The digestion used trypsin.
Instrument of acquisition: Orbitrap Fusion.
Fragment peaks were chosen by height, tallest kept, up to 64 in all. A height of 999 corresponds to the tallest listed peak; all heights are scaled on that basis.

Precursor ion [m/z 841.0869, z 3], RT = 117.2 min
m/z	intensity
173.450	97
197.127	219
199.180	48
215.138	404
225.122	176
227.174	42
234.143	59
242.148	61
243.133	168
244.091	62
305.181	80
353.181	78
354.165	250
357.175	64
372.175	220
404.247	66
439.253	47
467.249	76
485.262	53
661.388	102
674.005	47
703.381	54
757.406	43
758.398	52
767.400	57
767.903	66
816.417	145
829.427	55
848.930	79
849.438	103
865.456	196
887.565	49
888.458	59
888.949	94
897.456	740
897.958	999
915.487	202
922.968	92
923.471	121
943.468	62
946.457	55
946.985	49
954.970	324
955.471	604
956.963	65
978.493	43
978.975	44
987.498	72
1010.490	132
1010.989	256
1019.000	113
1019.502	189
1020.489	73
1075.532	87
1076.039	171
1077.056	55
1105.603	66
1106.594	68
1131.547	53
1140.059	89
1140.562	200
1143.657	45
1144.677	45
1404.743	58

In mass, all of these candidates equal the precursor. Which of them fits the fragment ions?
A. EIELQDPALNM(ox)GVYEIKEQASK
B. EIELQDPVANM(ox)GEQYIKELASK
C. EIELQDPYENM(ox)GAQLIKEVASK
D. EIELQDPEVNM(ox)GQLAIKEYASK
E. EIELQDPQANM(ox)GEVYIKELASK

C - EIELQDPYENM(ox)GAQLIKEVASK. The counts of b and y ions that match are 11 for A, 11 for B, 17 for C, 11 for D and 11 for E.

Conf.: 0.99
Fragment matches: int(LI-CO) at 199.180; a2 at 215.138; b2-H2O at 225.122; int(LI) at 227.174; y2 at 234.143; int(LQ) at 242.148; b2 at 243.133; int(QD) at 244.091; y3 at 305.181; b3-H2O at 354.165; int(LQD) at 357.175; b3 at 372.175; y4 at 404.247; b4-H2O at 467.249; b4 at 485.262; y6 at 661.388; y14-H2O^2 at 758.398; y14^2 at 767.400; y14^2 iso1 at 767.903; y15^2 at 848.930; y15^2 iso1 at 849.438; y16-CH4SO^2 at 865.456; y8 at 887.565; y16-H2O^2 at 888.458; y16-NH3^2 at 888.949; y16^2 at 897.456; y16^2 iso1 at 897.958; y17-CH4SO^2 at 922.968; y17-CH4SO^2 iso1 at 923.471; y17-NH3^2 at 946.457; y17^2 at 954.970; y17^2 iso1 at 955.471; y18-NH3^2 at 1010.490; y18-NH3^2 iso1 at 1010.989; y18^2 at 1019.000; y18^2 iso1 at 1019.502; y19^2 at 1075.532; y19^2 iso1 at 1076.039; y20-NH3^2 at 1131.547; y20^2 at 1140.059; y20^2 iso1 at 1140.562; y11 at 1143.657; y13 at 1404.743